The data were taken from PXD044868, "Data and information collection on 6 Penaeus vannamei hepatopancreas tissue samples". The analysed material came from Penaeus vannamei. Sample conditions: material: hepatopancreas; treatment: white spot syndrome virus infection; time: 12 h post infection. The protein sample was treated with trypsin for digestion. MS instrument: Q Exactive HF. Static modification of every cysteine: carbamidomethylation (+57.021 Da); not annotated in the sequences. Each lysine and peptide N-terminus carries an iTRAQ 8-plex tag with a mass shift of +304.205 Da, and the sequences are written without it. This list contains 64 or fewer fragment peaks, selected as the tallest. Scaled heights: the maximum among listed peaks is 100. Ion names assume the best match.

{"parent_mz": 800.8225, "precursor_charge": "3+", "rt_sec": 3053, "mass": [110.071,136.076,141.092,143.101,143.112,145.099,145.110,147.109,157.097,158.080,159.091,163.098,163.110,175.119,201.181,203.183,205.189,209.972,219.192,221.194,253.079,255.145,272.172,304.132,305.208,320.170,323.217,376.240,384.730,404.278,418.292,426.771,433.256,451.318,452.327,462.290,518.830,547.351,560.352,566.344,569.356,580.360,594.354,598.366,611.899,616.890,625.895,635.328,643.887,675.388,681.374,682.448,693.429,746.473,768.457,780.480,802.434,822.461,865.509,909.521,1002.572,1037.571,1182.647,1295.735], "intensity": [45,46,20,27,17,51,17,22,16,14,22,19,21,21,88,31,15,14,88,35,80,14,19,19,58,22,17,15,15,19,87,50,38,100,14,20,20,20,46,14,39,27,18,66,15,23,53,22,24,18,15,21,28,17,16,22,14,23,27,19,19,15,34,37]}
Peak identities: 451.318 (y1); 580.360 (y2); 780.480 (y4); 909.521 (y5); 1037.571 (y6); 426.771 (b2 2+); 462.290 (b3 2+); 518.830 (b4 2+); 569.356 (b5 2+); 625.895 (b6 2+); 682.448 (b7 2+); 746.473 (b8 2+); 560.352 (b5-H2O 2+); 616.890 (b6-H2O 2+)
Proposed peptide: KDALTLIQESIEK
Reliability: 99%
Chemical formula: C86[13C]21H186N25[15N]3O32 | Cleavages seen: 10 of 12 | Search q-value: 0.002 | Organism: Penaeus vannamei | Neutral mass: 2399.446 Da | Cleavage: one end was not made by the enzyme | Order not shown by the fragments: K1-D2, S10-I11